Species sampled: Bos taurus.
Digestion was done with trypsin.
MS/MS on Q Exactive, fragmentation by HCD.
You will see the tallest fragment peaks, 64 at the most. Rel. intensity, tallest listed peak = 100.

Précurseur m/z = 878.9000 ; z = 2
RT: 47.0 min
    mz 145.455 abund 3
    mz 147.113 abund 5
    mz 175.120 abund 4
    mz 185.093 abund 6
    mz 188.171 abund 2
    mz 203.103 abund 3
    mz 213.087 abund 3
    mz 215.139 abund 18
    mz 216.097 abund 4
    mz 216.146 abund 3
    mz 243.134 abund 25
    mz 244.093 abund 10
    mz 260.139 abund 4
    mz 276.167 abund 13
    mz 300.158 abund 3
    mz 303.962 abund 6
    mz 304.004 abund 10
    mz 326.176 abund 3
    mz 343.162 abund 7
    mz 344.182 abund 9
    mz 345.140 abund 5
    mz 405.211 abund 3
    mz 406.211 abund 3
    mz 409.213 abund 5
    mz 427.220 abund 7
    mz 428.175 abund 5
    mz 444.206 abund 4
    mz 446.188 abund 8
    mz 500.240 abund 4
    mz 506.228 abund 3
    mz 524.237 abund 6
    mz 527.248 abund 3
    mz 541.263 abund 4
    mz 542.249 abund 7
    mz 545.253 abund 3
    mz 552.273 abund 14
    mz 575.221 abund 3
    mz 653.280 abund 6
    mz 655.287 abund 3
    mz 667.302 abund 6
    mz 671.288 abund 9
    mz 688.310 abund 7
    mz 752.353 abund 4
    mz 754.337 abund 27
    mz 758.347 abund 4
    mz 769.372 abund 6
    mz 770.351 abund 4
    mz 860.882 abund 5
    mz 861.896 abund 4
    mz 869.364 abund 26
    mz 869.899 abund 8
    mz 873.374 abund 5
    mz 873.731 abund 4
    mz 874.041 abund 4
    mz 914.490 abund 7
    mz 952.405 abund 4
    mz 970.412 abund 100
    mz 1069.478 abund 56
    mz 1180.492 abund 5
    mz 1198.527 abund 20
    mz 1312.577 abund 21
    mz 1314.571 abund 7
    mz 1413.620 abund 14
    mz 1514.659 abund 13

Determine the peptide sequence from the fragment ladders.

The precursor's neutral mass is 1755.785 Da, given m/z 878.9000 and charge 2+.

Here is the y series, read from the C-terminus and starting from water plus a proton (19.018):
y1 175.120: +156.102 = R
y2 276.167: +101.047 = T
y3 405.211: +129.044 = E
y4 552.273: +147.062 = F
y5 667.302: +115.029 = D
y6 754.337: +87.035 = S
y7 869.364: +115.027 = D
y8 970.412: +101.048 = T
y9 1069.478: +99.066 = V
y10 1198.527: +129.049 = E
y11 1312.577: +114.050 = N
y12 1413.620: +101.043 = T
y13 1514.659: +101.039 = T
The last y ion falls 242.13 short of MH+, which corresponds to a gap that fits E + L/I, or K + N (order open)

b ions read from the N-terminal end; the starting point is a proton (1.007):
b2 243.134: +242.127 = a gap that fits E + L/I, or K + N (order open)
b3 344.182: +101.048 = T
b 688.310: +344.128 = a gap, left open

Reading, N- to C-terminus: <242.127>TTNEVTDSDFETR (unresolved stretches are given as masses).

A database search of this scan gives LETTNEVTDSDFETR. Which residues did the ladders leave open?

The gap of 242.127 is LE, calculated 242.127.
The whole peptide comes to 1755.780 Da, against 1755.785 measured.

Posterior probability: 99%
Explained peaks: 175.120 y1; 185.093 int TT-H2O; 203.103 int TT; 215.139 a2; 216.097 int TN; 243.134 b2; 244.093 int NE; 276.167 y2; 326.176 b3-H2O; 343.162 int NEV; 344.182 b3; 345.140 int TNE; 405.211 y3; 427.220 b4-H2O; 444.206 int TNEV; 446.188 int ETTN; 541.263 b5-H2O; 542.249 b5-NH3; 552.273 y4; 667.302 y5; 671.288 b6-NH3; 688.310 b6; 754.337 y6; 769.372 b7-H2O; 770.351 b7-NH3; 869.364 y7; 869.899 parent-H2O++; 952.405 y8-H2O; 970.412 y8; 1069.478 y9; 1180.492 y10-H2O; 1198.527 y10; 1312.577 y11; 1413.620 y12; 1514.659 y13